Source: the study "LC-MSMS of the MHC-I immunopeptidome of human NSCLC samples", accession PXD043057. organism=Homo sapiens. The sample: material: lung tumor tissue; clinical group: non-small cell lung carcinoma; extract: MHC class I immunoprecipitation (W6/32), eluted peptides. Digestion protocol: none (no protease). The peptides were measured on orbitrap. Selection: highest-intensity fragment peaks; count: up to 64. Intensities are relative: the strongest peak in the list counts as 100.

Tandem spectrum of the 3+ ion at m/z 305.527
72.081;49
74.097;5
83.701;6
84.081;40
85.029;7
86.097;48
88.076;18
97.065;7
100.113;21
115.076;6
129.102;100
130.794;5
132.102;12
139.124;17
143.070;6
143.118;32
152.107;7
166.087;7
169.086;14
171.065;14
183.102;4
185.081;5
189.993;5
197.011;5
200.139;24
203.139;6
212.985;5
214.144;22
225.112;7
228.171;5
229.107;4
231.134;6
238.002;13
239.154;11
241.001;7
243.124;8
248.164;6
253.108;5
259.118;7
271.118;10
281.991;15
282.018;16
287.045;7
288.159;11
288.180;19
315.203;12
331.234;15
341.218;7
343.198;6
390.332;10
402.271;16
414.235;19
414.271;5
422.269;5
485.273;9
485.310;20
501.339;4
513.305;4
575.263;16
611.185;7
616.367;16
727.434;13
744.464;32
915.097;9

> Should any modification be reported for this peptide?
None.

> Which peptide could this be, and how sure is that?
AVKDVAKAL - 99%

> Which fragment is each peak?
132.10 is y1 | 203.14 is y2 | 331.23 is y3 | 402.27 is y4 | 501.34 is y5 | 616.37 is y6 | 744.46 is y7 | 422.27 is y8^2+ | 414.24 is b4 | 513.31 is b5 | 727.43 is y7-17 | 143.12 is a2 | 485.31 is a5 | 343.20 is int. VKD | 72.08 is immonium V | 84.08 is immonium K-17 | 86.10 is immonium L/I

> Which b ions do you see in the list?
b4 and b5.

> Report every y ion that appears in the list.
y1, y2, y3, y4, y5, y6, y7 and y8.